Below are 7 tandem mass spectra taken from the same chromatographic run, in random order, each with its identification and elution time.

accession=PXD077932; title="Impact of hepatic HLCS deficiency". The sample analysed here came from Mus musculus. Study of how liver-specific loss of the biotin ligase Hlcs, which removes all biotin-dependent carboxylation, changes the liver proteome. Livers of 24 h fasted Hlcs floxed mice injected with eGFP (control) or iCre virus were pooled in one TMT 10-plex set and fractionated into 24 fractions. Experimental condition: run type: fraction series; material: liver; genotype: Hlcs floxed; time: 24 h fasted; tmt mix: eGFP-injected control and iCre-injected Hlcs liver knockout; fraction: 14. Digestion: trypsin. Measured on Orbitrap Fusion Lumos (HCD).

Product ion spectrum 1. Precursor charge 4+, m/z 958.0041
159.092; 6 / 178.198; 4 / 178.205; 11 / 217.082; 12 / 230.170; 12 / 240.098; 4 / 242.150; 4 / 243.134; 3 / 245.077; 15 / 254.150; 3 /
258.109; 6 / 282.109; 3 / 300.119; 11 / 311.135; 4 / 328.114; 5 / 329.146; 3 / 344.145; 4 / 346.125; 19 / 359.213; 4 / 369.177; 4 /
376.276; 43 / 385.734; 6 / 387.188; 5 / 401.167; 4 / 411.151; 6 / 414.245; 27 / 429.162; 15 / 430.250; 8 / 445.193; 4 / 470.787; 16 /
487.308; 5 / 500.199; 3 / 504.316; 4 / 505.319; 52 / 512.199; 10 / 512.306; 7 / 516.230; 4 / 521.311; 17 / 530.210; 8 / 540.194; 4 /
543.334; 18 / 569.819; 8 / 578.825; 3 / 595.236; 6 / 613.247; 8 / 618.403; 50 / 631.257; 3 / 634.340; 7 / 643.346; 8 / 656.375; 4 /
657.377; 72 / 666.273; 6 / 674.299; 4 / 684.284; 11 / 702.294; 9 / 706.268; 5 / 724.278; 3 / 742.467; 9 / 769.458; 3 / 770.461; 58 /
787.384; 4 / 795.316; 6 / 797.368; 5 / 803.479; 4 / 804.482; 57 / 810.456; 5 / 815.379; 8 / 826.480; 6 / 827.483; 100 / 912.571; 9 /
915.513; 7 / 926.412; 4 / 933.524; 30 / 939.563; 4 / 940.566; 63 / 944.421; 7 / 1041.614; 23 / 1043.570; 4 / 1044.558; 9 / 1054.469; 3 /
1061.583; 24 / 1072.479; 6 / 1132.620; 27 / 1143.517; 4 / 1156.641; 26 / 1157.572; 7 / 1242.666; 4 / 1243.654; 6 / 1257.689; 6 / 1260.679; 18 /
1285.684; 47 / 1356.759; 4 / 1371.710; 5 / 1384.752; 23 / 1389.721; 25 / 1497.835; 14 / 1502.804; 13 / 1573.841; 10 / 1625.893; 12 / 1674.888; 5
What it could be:
- (+229.16)-EALNIGLTDEVLQPSDETTALEQAQEWLEK(+229.16), 0.99
Peaks accounted for: 159.09: W immonium, 217.08: TD internal, 230.17: tag ion, 240.10: EQ-H2O internal, 242.15: LQ internal, 243.13: LE internal, 245.08: DE internal, 258.11: EQ internal, 282.11: PSD-H2O internal, 300.12: PSD internal, 311.14: EQA-H2O internal, 328.11: TDE-H2O internal, 329.15: EQA internal, 344.15: DEV internal, 346.13: TDE internal, 359.21: b1+, 376.28: y1+, 387.19: GLTD internal, 429.16: PSDE internal, 430.25: b2+, 445.19: TDEV internal, 487.31: y2-H2O+, 505.32: y2+, 530.21: PSDET internal, 543.33: b3+, 618.40: y3+, 631.26: PSDETT internal, 657.38: b4+, 742.47: a5+, 770.46: b5+, 804.48: y4+, 810.46: b6-NH3+, 827.48: b6+, 912.57: a7+, 915.51: y5-H2O+, 933.52: y5+, 940.57: b7+, 1041.61: b8+, 1043.57: y6-H2O+, 1044.56: y6-NH3+, 1061.58: y6+, 1132.62: y7+, 1156.64: b9+, 1157.57: y18-H2O++, 1242.67: y8-H2O+, 1243.65: y8-NH3+, 1257.69: a10+, 1260.68: y8+, 1285.68: b10+, 1356.76: a11+, 1371.71: y9-H2O+, 1384.75: b11+, 1389.72: y9+, 1497.84: b12+, 1502.80: y10+, 1573.84: y11+, 1625.89: b13+, 1674.89: y12+
Recorded at 80.5 min

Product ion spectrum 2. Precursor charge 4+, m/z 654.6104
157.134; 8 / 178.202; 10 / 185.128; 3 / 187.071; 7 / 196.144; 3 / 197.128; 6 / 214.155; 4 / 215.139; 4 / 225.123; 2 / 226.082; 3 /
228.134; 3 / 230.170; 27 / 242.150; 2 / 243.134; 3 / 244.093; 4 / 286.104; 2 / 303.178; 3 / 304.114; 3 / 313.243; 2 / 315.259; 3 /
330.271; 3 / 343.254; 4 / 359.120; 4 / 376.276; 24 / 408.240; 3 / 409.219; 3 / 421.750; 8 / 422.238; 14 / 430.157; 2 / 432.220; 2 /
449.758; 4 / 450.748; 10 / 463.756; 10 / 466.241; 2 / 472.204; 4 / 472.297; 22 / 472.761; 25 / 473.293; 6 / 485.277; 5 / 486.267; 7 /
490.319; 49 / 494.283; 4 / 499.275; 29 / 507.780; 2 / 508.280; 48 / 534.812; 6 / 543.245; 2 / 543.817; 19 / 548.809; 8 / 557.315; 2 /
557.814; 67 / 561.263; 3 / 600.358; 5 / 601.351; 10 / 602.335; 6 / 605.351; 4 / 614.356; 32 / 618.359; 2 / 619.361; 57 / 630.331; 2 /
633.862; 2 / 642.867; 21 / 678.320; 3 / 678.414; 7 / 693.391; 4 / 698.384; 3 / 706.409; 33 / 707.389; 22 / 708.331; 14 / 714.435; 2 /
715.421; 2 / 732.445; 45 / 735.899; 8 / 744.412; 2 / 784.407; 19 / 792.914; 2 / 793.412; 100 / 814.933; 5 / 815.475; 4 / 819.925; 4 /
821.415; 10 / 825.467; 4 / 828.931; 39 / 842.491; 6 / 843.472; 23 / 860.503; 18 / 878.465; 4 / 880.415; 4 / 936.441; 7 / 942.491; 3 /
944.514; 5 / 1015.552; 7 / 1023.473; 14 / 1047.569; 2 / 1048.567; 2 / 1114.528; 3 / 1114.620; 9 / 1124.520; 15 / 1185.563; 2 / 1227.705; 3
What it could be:
- (+229.16)-IEPHHTAVLGEGDAVQLENK(+229.16), 0.99
Peaks accounted for: 187.07: GE internal, 214.16: QL-CO internal, 215.14: LE-CO internal, 225.12: LE-H2O internal, 226.08: EN-H2O internal, 228.13: VQ internal, 230.17: tag ion, 242.15: QL internal, 243.13: LE internal, 244.09: EN internal, 315.26: a1+, 343.25: b1+, 359.12: GEGD internal, 376.28: y1+, 409.22: HTAV internal, 421.75: y5-H2O++, 422.24: b5++, 463.76: b6-H2O++, 472.30: b2+, 472.76: b6++, 473.29: y2-NH3+, 490.32: y2+, 499.28: b7-H2O++, 508.28: b7++, 548.81: b8-H2O++, 557.81: b8++, 601.35: y3-H2O+, 602.34: y3-NH3+, 605.35: b9-H2O++, 614.36: b9++, 619.36: y3+, 633.86: b10-H2O++, 642.87: b10++, 678.41: a4+, 698.38: b11-H2O++, 706.41: b4+, 707.39: b11++, 714.44: y4-H2O+, 715.42: y4-NH3+, 732.45: y4+, 735.90: b12++, 784.41: b13-H2O++, 793.41: b13++, 815.48: a5+, 819.93: b14-H2O++, 828.93: b14++, 842.49: y5-H2O+, 843.47: b5+, 860.50: y5+, 878.47: b15++, 942.49: b16++, 944.51: b6+, 1015.55: b7+, 1114.62: b8+, 1227.71: b9+
Recorded at 52.3 min

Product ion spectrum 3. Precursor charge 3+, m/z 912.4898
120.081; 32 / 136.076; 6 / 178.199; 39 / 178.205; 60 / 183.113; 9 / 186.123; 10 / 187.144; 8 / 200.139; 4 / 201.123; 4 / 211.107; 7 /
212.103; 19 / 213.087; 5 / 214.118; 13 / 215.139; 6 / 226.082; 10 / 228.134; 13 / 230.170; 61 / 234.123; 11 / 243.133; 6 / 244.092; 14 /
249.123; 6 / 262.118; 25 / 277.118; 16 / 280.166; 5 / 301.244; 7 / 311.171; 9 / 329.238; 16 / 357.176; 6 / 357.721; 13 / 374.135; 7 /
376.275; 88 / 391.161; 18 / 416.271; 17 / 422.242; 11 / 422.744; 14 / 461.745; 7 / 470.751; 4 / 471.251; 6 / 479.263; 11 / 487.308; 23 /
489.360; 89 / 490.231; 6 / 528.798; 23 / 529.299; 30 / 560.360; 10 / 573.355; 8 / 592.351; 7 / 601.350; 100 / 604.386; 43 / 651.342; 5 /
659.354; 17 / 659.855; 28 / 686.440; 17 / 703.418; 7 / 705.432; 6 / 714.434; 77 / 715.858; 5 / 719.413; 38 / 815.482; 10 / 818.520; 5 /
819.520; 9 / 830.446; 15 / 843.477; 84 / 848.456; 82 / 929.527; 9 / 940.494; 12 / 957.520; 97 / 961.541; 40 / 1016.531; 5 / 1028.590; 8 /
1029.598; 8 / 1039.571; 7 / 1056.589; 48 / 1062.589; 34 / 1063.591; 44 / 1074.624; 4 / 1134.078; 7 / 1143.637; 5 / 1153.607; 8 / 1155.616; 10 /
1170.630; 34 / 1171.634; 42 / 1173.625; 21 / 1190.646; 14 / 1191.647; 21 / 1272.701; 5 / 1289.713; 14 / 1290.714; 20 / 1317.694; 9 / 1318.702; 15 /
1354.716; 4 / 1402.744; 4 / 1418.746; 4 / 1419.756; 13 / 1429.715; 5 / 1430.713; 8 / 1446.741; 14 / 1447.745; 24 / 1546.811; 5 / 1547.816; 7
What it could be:
- (+229.16)-VSANLENVNFEVQTIEDDLK(+229.16), 0.99
Peaks accounted for: 120.08: F immonium, 186.12: NV-CO internal, 187.14: TI-CO internal, 200.14: NL-CO internal, 214.12: NV internal, 215.14: TI internal, 226.08: EN-H2O internal, 228.13: NL internal, 230.17: tag ion, 234.12: NF-CO internal, 243.13: LE internal, 244.09: EN internal, 249.12: FE-CO internal, 262.12: NF internal, 277.12: FE internal, 301.24: a1+, 329.24: b1+, 357.18: NLE internal, 376.28: y1+, 391.16: NFE internal, 416.27: b2+, 487.31: b3+, 489.36: y2+, 490.23: VNFE internal, 573.36: a4+, 601.35: b4+, 604.39: y3+, 686.44: a5+, 714.43: b5+, 719.41: y4+, 815.48: a6+, 830.45: y5-H2O+, 843.48: b6+, 848.46: y5+, 929.53: a7+, 940.49: b7-NH3+, 957.52: b7+, 961.54: y6+, 1028.59: a8+, 1029.60: a8+ isotope, 1039.57: b8-NH3+, 1056.59: b8+, 1062.59: y7+, 1063.59: y7+ isotope, 1153.61: b9-NH3+, 1170.63: b9+, 1171.63: b9+ isotope, 1173.63: y8-NH3+, 1190.65: y8+, 1289.71: y9+, 1290.71: y9+ isotope, 1317.69: b10+, 1418.75: y10+, 1429.72: b11-NH3+, 1430.71: b11-NH3+ isotope, 1446.74: b11+, 1447.75: b11+ isotope, 1547.82: y11-H2O+
Recorded at 77.2 min

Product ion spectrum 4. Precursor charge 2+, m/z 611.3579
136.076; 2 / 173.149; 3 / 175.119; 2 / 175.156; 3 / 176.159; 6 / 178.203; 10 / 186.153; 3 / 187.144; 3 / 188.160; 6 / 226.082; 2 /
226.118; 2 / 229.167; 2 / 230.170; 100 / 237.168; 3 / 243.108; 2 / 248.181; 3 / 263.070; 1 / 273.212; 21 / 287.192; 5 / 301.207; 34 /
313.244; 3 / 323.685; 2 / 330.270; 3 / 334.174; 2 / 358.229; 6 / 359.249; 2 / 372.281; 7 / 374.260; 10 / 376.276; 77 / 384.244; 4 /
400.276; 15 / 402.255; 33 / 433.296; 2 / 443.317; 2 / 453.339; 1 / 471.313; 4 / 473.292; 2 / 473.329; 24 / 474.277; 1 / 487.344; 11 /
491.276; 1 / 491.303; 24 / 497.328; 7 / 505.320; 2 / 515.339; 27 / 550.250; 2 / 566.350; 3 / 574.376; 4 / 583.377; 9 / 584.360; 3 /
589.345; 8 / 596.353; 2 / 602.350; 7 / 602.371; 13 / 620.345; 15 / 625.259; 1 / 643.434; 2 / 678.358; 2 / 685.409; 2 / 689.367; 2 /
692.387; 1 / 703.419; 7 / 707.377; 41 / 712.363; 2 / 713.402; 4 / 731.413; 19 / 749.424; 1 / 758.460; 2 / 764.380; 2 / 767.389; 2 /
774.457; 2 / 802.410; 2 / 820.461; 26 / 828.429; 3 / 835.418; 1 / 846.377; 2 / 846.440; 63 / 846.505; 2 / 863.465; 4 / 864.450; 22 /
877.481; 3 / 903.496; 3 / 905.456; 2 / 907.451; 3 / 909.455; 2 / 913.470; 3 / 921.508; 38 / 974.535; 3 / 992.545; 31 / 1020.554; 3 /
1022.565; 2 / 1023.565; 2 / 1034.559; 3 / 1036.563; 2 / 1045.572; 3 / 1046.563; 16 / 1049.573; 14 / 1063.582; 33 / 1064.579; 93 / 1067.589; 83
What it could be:
- (+229.16)-ATLSEDK(+229.16), 0.99
Peaks accounted for: 230.17: tag ion, 273.21: a1+, 301.21: b1+, 359.25: y1-NH3+, 374.26: a2+, 376.28: y1+, 384.24: b2-H2O+, 402.26: b2+, 473.29: y2-H2O+, 474.28: y2-NH3+, 487.34: a3+, 491.30: y2+, 497.33: b3-H2O+, 515.34: b3+, 574.38: a4+, 584.36: b4-H2O+, 602.35: precursor-H2O++, 602.37: b4+, 620.35: y3+, 689.37: y4-H2O+, 703.42: a5+, 707.38: y4+, 713.40: b5-H2O+, 731.41: b5+, 820.46: y5+, 828.43: b6-H2O+, 846.44: b6+, 903.50: y6-H2O+, 921.51: y6+
Recorded at 33.4 min

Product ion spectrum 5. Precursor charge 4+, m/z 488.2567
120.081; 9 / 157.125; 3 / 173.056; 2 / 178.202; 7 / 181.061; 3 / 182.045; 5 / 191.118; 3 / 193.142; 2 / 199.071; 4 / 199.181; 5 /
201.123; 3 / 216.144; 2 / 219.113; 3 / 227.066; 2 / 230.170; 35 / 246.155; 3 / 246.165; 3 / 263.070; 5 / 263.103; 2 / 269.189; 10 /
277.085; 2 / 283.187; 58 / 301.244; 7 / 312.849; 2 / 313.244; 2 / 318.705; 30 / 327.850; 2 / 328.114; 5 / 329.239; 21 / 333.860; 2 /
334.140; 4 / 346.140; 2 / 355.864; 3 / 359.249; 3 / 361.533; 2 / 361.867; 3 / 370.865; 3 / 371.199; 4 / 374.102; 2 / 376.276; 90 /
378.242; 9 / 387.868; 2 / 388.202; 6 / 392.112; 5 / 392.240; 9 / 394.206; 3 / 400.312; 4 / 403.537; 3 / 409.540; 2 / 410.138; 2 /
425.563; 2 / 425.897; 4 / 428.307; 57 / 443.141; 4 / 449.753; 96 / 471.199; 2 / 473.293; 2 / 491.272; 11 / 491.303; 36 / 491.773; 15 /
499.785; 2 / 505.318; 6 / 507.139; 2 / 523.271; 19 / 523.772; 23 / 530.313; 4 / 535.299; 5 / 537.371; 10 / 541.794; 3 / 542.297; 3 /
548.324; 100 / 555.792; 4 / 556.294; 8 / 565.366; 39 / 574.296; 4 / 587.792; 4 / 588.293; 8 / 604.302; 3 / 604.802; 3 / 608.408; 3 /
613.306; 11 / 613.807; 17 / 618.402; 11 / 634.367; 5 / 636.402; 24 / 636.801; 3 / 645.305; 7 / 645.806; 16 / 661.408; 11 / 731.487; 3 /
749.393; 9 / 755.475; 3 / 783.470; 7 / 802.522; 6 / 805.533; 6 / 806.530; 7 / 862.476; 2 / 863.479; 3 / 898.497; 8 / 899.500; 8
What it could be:
- (+229.16)-VVHAFDM(+15.99)EDLGDK(+229.16), 0.99
Peaks accounted for: 120.08: F immonium, 173.06: GD internal, 191.12: AF-CO internal, 219.11: AF internal, 230.17: tag ion, 246.16: y2++, 263.07: DM(+15.99) internal, 263.10: FD internal, 277.09: M(+15.99)E internal, 283.19: b3++, 301.24: a1+, 318.71: b4++, 329.24: b1+, 334.14: AFD internal, 359.25: y1-NH3+, 374.10: DM(+15.99)E-H2O internal, 376.28: y1+, 392.11: DM(+15.99)E internal, 392.24: b5++, 400.31: a2+, 410.14: FDM(+15.99) internal, 428.31: b2+, 449.75: b6++, 471.20: HAFD internal, 473.29: y2-H2O+, 491.30: y2+, 507.14: DM(+15.99)ED internal, 523.27: b7++, 523.77: b7++ isotope, 530.31: y3-H2O+, 537.37: a3+, 548.32: y3+, 565.37: b3+, 587.79: b8++, 608.41: a4+, 636.40: b4+, 645.31: b9++, 661.41: y4+, 755.48: a5+, 783.47: b5+, 898.50: b6+, 899.50: b6+ isotope
Recorded at 55.1 min

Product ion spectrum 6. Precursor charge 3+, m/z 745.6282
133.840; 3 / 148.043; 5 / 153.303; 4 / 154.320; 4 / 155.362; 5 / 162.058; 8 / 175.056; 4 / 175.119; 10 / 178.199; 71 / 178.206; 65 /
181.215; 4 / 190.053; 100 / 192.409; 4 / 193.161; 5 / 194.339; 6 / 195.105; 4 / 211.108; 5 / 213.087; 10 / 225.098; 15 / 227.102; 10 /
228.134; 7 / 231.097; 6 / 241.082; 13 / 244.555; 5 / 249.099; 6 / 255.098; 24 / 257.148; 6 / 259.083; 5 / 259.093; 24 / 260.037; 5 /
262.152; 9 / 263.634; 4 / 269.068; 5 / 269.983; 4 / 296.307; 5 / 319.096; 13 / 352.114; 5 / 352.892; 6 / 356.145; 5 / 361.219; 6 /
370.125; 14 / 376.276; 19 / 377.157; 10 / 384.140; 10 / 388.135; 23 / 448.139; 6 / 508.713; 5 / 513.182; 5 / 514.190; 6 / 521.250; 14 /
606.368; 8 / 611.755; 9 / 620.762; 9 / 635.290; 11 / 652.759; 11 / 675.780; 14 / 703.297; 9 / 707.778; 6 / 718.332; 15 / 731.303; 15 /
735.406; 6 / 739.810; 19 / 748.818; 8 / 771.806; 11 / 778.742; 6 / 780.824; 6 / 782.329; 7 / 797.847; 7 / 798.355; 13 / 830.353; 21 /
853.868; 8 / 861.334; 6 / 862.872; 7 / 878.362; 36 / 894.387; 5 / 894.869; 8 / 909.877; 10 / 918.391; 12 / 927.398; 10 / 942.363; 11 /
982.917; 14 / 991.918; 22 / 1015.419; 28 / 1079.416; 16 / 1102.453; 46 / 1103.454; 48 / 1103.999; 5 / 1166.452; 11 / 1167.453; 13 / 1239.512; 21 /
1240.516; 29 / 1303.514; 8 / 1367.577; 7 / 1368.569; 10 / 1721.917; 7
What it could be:
- (+42.01)-M(+15.99)EEEVQQHSHC(+57.02)M(+15.99)NC(+57.02)VSR, 0.99
Peaks accounted for: 162.06: a1+, 175.12: y1+, 190.05: b1+, 255.10: b2-CH4SO+, 262.15: y2+, 319.10: b2+, 361.22: y3+, 370.13: EEE-H2O internal, 384.14: b3-CH4SO+, 388.14: EEE internal, 448.14: b3+, 513.18: b4-CH4SO+, 521.25: y4+, 635.29: y5+, 707.78: y11-NH3++, 718.33: y6-CH4SO+, 771.81: y12-NH3++, 782.33: y6+, 878.36: y7-CH4SO+, 942.36: y7+, 1015.42: y8-CH4SO+, 1079.42: y8+, 1102.45: y9-CH4SO+, 1103.45: y9-CH4SO+ isotope, 1166.45: y9+, 1167.45: y9+ isotope, 1239.51: y10-CH4SO+, 1240.52: y10-CH4SO+ isotope, 1303.51: y10+, 1367.58: y11-CH4SO+, 1368.57: y11-CH4SO+ isotope
Recorded at 18.6 min

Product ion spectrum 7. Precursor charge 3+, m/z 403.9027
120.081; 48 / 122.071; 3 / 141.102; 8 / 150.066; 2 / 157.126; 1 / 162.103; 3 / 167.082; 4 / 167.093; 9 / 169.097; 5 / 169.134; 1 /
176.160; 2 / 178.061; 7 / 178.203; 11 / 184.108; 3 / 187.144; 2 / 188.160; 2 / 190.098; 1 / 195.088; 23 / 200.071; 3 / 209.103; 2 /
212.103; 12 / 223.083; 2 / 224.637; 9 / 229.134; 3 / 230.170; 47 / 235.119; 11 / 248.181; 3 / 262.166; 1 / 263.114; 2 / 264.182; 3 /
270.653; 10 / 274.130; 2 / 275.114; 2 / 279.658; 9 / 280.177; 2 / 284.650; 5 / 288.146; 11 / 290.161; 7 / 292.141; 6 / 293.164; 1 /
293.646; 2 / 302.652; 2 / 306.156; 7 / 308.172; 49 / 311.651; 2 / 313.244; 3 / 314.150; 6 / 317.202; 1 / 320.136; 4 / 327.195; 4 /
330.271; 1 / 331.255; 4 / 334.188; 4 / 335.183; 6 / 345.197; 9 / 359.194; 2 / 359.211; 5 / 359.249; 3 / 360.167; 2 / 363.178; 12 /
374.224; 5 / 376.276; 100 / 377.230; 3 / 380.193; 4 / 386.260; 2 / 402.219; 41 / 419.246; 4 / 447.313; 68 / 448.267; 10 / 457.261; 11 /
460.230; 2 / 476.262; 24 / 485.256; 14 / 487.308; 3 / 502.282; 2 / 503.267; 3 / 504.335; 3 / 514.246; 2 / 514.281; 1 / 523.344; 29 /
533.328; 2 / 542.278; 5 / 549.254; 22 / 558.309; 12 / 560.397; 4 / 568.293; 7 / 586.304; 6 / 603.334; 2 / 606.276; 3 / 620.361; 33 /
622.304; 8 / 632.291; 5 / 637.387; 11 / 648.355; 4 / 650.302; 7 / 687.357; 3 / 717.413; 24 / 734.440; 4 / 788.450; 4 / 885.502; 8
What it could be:
- (+229.16)-DGM(+15.99)TIAK(+229.16), 0.99
Peaks accounted for: 230.17: tag ion, 317.20: a1+, 345.20: b1+, 359.25: y1-NH3+, 374.22: a2+, 376.28: y1+, 402.22: b2+, 447.31: y2+, 485.26: b3-CH4SO+, 549.25: b3+, 560.40: y3+, 586.30: b4-CH4SO+, 622.30: a4+, 632.29: b4-H2O+, 650.30: b4+
Recorded at 29.9 min